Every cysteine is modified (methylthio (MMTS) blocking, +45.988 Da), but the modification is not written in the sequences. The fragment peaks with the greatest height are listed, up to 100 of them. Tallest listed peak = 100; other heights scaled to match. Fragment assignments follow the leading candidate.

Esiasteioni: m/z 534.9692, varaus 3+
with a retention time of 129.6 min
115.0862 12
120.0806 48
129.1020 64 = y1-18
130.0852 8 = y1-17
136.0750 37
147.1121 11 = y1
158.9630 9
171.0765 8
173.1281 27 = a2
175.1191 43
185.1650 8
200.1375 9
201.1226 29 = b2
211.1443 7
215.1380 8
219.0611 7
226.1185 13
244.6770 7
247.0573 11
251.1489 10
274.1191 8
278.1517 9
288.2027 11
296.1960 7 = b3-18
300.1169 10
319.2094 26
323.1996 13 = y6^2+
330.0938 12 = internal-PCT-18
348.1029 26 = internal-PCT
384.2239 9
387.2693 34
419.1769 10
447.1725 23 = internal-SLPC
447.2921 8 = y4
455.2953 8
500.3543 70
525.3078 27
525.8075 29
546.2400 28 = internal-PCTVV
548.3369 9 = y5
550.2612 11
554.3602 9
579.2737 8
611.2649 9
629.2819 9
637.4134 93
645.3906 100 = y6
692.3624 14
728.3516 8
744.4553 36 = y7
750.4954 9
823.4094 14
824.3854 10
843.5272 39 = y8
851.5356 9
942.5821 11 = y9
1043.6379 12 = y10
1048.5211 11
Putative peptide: LSLPCTVVVPTATKK
P(correct): 0.99
Mods: only the fixed ones; Formula: C71H127N17O20S2; Matched intensity: 40%; Organism: Saccharomyces cerevisiae; Precursor neutral mass: 1601.886 Da; Order not fixed by the main ion series: L1-S2, L3-C5, A12-K14

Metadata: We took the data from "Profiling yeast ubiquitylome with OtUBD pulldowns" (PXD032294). The analysed material came from Saccharomyces cerevisiae. Yeast grown in YPD to mid-log phase and lysed by cryogrinding with NEM. Lysate was native or urea-denatured, then pulled down with OtUBD or control resin and eluted with glycine pH 2.5. Proteins were MMTS-alkylated, trypsin-digested and analysed by LC-MS/MS on a Q Exactive. Protein cleavage by trypsin. Instrument used: Q Exactive.